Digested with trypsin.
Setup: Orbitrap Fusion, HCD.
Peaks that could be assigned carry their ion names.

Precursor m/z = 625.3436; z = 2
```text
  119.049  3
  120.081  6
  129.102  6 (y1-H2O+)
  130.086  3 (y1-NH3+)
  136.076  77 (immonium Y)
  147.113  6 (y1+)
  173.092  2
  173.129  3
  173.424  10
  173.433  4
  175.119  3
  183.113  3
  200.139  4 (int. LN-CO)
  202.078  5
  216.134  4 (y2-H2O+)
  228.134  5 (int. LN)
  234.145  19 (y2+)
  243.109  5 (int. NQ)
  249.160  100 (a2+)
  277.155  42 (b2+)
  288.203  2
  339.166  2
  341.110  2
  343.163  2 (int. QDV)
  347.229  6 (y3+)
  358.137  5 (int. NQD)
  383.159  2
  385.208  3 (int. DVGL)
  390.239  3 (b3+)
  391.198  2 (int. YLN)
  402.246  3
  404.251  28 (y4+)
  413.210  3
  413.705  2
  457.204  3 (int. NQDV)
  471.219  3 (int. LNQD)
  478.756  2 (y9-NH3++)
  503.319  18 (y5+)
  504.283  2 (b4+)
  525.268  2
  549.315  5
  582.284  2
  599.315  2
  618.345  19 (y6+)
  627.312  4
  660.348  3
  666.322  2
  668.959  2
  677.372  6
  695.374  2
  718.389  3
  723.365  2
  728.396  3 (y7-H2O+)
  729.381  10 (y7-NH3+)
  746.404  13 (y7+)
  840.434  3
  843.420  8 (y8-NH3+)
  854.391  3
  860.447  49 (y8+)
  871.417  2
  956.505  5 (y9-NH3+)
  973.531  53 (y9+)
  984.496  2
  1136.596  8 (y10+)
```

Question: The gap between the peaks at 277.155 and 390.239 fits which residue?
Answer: A difference of 113.084 is observed; it matches leucine or isoleucine (L/I), residue mass 113.084.

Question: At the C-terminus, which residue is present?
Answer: K = lysine.

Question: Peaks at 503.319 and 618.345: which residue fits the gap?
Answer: Spacing 115.026 -> aspartate (D), residue mass 115.027.

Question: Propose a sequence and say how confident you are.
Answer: LYLNQDVGLSK
Confidence in the match: 99%
Other contenders: none